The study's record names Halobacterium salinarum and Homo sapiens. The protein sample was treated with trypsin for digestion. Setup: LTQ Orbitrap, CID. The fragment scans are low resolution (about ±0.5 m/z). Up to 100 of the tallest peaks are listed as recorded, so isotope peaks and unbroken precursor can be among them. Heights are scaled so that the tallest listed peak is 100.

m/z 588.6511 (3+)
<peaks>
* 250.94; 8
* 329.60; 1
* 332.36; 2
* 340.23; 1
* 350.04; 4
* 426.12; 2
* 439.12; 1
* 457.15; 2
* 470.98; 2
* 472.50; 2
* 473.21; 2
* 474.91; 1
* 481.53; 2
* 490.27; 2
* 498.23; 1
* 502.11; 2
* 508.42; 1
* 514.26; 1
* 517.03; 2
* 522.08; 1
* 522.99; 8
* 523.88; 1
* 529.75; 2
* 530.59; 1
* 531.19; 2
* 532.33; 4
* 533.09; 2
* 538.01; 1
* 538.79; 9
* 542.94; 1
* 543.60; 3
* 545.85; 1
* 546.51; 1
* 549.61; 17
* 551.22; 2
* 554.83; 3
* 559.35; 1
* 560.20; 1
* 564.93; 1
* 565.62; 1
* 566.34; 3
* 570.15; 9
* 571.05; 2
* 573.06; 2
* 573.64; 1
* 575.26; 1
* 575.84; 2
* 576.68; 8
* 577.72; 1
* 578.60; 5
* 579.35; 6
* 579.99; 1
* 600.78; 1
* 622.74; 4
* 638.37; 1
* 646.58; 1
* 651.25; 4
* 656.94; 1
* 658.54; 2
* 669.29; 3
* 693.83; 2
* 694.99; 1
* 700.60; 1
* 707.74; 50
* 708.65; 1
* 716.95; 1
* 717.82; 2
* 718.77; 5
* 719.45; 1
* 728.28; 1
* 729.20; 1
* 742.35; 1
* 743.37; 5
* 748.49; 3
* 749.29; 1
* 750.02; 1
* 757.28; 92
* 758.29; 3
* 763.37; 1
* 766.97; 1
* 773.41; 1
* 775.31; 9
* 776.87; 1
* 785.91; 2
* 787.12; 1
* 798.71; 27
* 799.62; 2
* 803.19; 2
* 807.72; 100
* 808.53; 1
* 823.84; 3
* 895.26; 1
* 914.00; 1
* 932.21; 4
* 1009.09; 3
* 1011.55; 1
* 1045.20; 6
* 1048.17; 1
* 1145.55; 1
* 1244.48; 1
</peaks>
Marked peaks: 250.94 y(2) +TM; 350.04 y(3) +V; 522.99 b(5); 573.06 b(10)++; 622.74 b(11)++ +V; 651.25 b(12)++ +G; 707.74 b(13)++ +L; 757.28 b(14)++ +V; 807.72 b(15)++ +T; 502.11 y(5)-H2O; 490.27 y(9)-H2O++; 554.83 y(10)-H2O++; 669.29 y(12)-H2O++; 718.77 y(13)-H2O++; 775.31 y(14)-H2O++; 823.84 y(15)-H2O++; 798.71 b(15)-H2O++; 523.88 b(5) isotope
Peptide candidates: {"VPIVNDEQHLVGLVTM": "99%"}
Mods: none | Share of listed intensity explained: 65% | Bond coverage: 7 of 15 | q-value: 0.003 | Protein: Inosine-5'-monophosphate dehydrogenase (guaB, Q9HQU4) | Residues: 197-212 | Organism: Halobacterium salinarum | Precursor neutral mass: 1762.931 Da | Peptide ends: one end was not made by the enzyme